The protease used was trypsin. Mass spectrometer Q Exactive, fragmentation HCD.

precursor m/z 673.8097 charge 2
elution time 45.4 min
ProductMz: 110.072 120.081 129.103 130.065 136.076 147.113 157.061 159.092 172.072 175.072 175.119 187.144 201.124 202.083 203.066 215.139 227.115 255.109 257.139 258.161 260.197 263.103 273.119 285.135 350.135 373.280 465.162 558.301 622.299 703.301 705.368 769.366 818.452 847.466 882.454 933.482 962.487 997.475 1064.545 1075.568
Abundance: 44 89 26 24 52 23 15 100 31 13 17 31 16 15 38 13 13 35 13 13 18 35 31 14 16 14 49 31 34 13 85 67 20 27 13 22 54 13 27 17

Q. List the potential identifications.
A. SDFDIFSAM[Oxidation]AAR 99%

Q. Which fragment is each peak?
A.
* 120.081 = Imm-F
* 175.072 = a2
* 175.119 = y1
* 203.066 = b2
* 350.135 = b3
* 465.162 = b4
* 558.301 = y6-CH4SO
* 622.299 = y6
* 705.368 = y7-CH4SO
* 769.366 = y7
* 818.452 = y8-CH4SO
* 882.454 = y8
* 933.482 = y9-CH4SO
* 997.475 = y9

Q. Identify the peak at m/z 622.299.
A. The m/z 622.299 peak is y6, meaning the last 6 residues (SAMAAR), charge 1+.

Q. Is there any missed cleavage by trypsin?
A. No, none.